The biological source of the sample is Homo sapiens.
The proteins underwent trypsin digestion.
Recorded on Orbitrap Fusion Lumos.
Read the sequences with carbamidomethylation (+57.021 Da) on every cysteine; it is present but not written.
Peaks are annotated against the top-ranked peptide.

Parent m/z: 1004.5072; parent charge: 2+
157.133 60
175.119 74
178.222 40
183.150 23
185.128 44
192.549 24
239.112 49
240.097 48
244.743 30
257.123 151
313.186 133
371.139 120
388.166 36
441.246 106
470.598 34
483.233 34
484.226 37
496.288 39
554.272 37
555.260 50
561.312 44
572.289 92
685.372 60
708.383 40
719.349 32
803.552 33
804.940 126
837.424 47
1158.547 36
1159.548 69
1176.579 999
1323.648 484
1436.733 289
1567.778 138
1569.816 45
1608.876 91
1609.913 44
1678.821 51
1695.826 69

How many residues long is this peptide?
16 amino acid residues.

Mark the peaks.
{"y1": 175.119, "y4": 561.312, "y5": 708.383, "y6": 837.424, "y9": 1176.579, "y10": 1323.648, "y11": 1436.733, "y12": 1567.778, "y13": 1695.826, "b2": 185.128, "b3": 313.186, "b4": 441.246, "b5": 572.289, "b6": 685.372, "y9-17": 1159.548, "y13-17": 1678.821, "b5-18": 554.272, "b5-17": 555.260, "a2": 157.133, "internal-QQ": 257.123, "internal-QQM": 388.166}

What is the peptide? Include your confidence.
AIQQMLFPNQEFSWLR
Confidence: confident, 99%
Could also be: n/a